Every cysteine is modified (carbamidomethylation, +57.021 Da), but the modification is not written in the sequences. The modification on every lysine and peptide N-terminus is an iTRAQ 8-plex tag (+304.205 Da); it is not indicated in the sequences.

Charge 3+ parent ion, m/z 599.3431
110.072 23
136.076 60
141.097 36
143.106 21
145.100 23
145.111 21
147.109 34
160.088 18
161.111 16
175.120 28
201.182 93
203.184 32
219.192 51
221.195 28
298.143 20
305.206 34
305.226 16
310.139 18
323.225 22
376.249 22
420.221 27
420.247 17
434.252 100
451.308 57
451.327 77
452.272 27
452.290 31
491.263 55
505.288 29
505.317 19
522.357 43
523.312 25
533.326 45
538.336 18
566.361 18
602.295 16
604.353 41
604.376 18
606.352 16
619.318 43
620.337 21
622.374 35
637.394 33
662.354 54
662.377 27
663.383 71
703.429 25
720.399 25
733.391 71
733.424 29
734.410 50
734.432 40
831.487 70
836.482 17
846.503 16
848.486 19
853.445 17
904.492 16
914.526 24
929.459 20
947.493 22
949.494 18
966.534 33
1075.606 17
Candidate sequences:
1. AEVVAGTEIGNK, high, 90%
Modifications: only the fixed ones; Formula: C64[13C]14H134N20[15N]2O25; Share of listed intensity explained: 18%; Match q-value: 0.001; Source protein: adenylate kinase (Ahy_B03g066258, A0A445A3I9); Position in protein: 115-126; Species: Arachis hypogaea
Peak annotations:
110.072 23 none
136.076 60 none
141.097 36 none
143.106 21 none
145.100 23 none
145.111 21 none
147.109 34 none
160.088 18 none
161.111 16 none
175.120 28 none
201.182 93 none
203.184 32 none
219.192 51 none
221.195 28 none
298.143 20 none
305.206 34 none
305.226 16 none
310.139 18 none
323.225 22 none
376.249 22 b1
420.221 27 none
420.247 17 none
434.252 100 none
451.308 57 none
451.327 77 y1
452.272 27 none
452.290 31 none
491.263 55 none
505.288 29 b2
505.317 19 none
522.357 43 none
523.312 25 none
533.326 45 none
538.336 18 none
566.361 18 none
602.295 16 none
604.353 41 b3
604.376 18 y3-H2O
606.352 16 none
619.318 43 none
620.337 21 none
622.374 35 y3
637.394 33 none
662.354 54 none
662.377 27 none
663.383 71 none
703.429 25 b4
720.399 25 none
733.391 71 none
733.424 29 none
734.410 50 none
734.432 40 none
831.487 70 b6
836.482 17 none
846.503 16 y5-H2O
848.486 19 none
853.445 17 none
904.492 16 none
914.526 24 b7-H2O
929.459 20 none
947.493 22 none
949.494 18 none
966.534 33 none
1075.606 17 y8-H2O

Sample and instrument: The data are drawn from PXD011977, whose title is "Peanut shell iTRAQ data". Organism of origin: Arachis hypogaea. Experimental condition: run type: fraction series; material: shell; extract: high-pH reversed-phase peptide fraction; itraq channels: mixed treatment conditions. Proteolysis was carried out with trypsin. For these measurements the instrument was TripleTOF 5600.